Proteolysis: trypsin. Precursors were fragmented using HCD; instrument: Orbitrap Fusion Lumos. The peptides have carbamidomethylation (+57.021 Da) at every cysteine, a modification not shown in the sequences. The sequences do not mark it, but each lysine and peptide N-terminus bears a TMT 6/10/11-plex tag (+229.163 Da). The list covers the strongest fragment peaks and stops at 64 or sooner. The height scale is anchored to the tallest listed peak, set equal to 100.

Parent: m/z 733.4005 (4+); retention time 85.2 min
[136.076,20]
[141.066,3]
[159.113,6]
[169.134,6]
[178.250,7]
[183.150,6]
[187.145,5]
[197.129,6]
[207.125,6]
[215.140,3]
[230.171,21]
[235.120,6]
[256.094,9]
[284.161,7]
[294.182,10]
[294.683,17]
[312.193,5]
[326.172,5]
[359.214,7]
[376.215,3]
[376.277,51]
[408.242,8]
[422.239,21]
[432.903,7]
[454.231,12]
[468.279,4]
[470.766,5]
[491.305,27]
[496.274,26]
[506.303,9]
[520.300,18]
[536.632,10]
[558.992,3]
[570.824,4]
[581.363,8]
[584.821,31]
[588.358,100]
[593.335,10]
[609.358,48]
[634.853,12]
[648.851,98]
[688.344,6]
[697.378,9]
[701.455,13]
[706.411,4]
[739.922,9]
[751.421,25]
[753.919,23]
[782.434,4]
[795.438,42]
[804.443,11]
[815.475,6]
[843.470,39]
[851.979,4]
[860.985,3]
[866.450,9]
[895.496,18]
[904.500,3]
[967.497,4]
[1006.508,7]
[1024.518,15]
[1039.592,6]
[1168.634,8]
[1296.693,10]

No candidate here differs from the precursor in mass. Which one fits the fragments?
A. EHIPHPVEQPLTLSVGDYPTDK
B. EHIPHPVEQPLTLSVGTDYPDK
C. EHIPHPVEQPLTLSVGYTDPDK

Choice B (EHIPHPVEQPLTLSVGTDYPDK). A count of matched b and y ions gives 24 for A, 29 for B and 26 for C.

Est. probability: 99%
Matched peaks: Imm-Y (136.076) | internal PV-CO (169.134) | internal LT-CO (187.145) | internal PV (197.129) | internal PH-CO (207.125) | internal LT (215.140) | intact tag (230.171) | internal PH (235.120) | internal PLT-H2O (294.182) | y3^2 (294.683) | internal PLT (312.193) | internal PVE (326.172) | b1 (359.214) | y4^2 (376.215) | y1 (376.277) | b5^2 (422.239) | b9^3 (432.903) | internal PVEQ (454.231) | a2 (468.279) | b6^2 (470.766) | y2 (491.305) | b2 (496.274) | b7^2 (520.300) | b12^3 (536.632) | a3 (581.363) | b8^2 (584.821) | y3 (588.358) | b3 (609.358) | b9^2 (648.851) | internal PHPVEQ (688.344) | b10^2 (697.378) | b4 (706.411) | y4 (751.421) | b11^2 (753.919) | b12-H2O^2 (795.438) | b12^2 (804.443) | a5 (815.475) | b5 (843.470) | b13-H2O^2 (851.979) | b13^2 (860.985) | y5 (866.450) | b14-H2O^2 (895.496) | b14^2 (904.500) | y6 (967.497) | y7-H2O (1006.508) | y7 (1024.518) | b7 (1039.592) | b8 (1168.634) | b9 (1296.693)